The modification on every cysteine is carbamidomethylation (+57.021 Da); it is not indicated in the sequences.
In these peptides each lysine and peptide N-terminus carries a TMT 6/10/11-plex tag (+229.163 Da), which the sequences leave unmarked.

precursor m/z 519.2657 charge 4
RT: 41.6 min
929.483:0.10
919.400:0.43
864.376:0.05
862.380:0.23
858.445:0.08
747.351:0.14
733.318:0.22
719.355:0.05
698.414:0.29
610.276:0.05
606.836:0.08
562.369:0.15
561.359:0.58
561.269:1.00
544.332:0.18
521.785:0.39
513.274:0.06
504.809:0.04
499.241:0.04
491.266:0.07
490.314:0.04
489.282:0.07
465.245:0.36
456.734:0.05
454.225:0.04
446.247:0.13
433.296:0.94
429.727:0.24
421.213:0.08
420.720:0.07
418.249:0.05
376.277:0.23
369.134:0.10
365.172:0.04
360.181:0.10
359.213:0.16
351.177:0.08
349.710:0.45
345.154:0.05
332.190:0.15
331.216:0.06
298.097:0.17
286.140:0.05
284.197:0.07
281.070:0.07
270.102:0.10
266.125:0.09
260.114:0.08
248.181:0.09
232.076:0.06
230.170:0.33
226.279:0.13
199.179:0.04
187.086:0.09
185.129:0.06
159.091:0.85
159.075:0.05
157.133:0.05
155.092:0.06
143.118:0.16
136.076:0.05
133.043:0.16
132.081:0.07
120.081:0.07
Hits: {"ESDWDGIIACHQGK": "99%"}
Elemental formula: C84[13C]8H142N22[15N]2O28S | Monoisotopic mass: 2073.0355 Da | From protein: WD repeat-containing protein 36 (WDR36, Q8NI36)
Fragment ions: 133.043 -> imm(C(cam)), 157.133 -> internal IA-CO, 159.091 -> imm(W), 185.129 -> internal IA, 230.170 -> cleaved tag, 232.076 -> internal AC, 266.125 -> internal HQ, 270.102 -> internal CH-CO, 284.197 -> internal GII, 286.140 -> internal DGI, 298.097 -> internal CH, 331.216 -> a1, 349.710 -> y4^2, 359.213 -> b1, 369.134 -> internal ACH, 376.277 -> y1, 418.249 -> a2, 421.213 -> y5-NH3^2, 429.727 -> y5^2, 433.296 -> y2, 446.247 -> b2, 456.734 -> y6-NH3^2, 465.245 -> y6^2, 513.274 -> y7-NH3^2, 521.785 -> y7^2, 544.332 -> y3-NH3, 561.269 -> b3, 561.359 -> y3, 606.836 -> y9^2, 698.414 -> y4, 719.355 -> a4, 747.351 -> b4, 858.445 -> y5, 862.380 -> b5, 919.400 -> b6, 929.483 -> y6

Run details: The sample analysed here came from Homo sapiens. Sample details: strain: SaOS-2; material: osteosarcoma cells; tmt mix: MST4 overexpression and empty vector control, three replicates each. Protease used: trypsin. The mass spectrometer used was Orbitrap Fusion, with HCD as the fragmentation method.